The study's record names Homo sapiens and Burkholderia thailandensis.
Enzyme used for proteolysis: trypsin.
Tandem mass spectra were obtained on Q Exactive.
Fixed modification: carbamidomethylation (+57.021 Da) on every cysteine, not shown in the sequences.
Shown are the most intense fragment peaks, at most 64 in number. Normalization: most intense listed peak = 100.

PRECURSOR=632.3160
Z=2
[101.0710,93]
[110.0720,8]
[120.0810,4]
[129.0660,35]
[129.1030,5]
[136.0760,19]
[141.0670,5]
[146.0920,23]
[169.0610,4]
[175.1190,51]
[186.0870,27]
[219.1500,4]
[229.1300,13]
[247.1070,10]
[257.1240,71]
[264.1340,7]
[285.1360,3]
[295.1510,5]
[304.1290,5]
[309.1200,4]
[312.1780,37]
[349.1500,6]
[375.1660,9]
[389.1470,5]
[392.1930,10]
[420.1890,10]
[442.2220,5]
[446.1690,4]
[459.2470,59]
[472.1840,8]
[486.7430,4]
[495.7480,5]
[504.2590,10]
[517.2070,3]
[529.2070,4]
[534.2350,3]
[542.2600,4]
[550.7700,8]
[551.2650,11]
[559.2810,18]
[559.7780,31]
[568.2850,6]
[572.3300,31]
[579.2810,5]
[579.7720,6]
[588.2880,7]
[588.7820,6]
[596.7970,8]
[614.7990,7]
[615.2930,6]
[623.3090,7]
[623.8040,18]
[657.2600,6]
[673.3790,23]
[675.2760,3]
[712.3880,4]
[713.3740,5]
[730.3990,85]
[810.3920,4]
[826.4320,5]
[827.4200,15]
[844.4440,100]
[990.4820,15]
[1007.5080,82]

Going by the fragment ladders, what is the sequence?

The uncharged mass of the precursor at m/z 632.3160 (2+) is 1262.617 Da.

y fragments, read from the C-terminus, starting with one water and one proton (19.018):
y1 175.1190: +156.1012 = R
y2 312.1780: +137.0590 = H
y3 459.2470: +147.0690 = F
y4 572.3300: +113.0830 = L/I
y5 673.3790: +101.0490 = T
y6 730.3990: +57.0200 = G
y7 844.4440: +114.0450 = N
y8 1007.5080: +163.0640 = Y
MH+ minus the last y ion: 256.12 = a gap consistent with Q + Q

b fragments, read from the N-terminus, starting with one proton (1.007):
b(n) 129.0660: +128.0587 = possibly Q, or A + G
b(n) 257.1240: +128.0580 = Q
b(n) 420.1890: +163.0650 = Y
b(n) 534.2350: +114.0460 = N

From these steps alone: {128.0587}QYNGTLFHR. Leu and Ile weigh the same, so both are written L.

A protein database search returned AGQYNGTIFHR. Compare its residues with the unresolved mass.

128.0587: AG, 128.059 by calculation
Calculated mass 1262.616 Da; observed 1262.617 Da.

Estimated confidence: high
Ions assigned: 101.0710 (a2), 110.0720 (immonium H), 120.0810 (immonium F), 129.0660 (b2), 136.0760 (immonium Y), 175.1190 (y1), 186.0870 (int. GQ), 229.1300 (a3), 257.1240 (b3), 285.1360 (int. FH), 295.1510 (y2-NH3), 312.1780 (y2), 349.1500 (int. GQY), 392.1930 (a4), 420.1890 (b4), 442.2220 (y3-NH3), 459.2470 (y3), 495.7480 (y8-NH3²⁺), 504.2590 (y8²⁺), 517.2070 (b5-NH3), 534.2350 (b5), 559.2810 (y9-H2O²⁺), 559.7780 (y9-NH3²⁺), 568.2850 (y9²⁺), 572.3300 (y4), 588.2880 (y10-NH3²⁺), 596.7970 (y10²⁺), 623.3090 (precursor-H2O²⁺), 623.8040 (precursor-NH3²⁺), 673.3790 (y5), 675.2760 (b7-NH3), 712.3880 (y6-H2O), 713.3740 (y6-NH3), 730.3990 (y6), 826.4320 (y7-H2O), 827.4200 (y7-NH3), 844.4440 (y7), 990.4820 (y8-NH3), 1007.5080 (y8)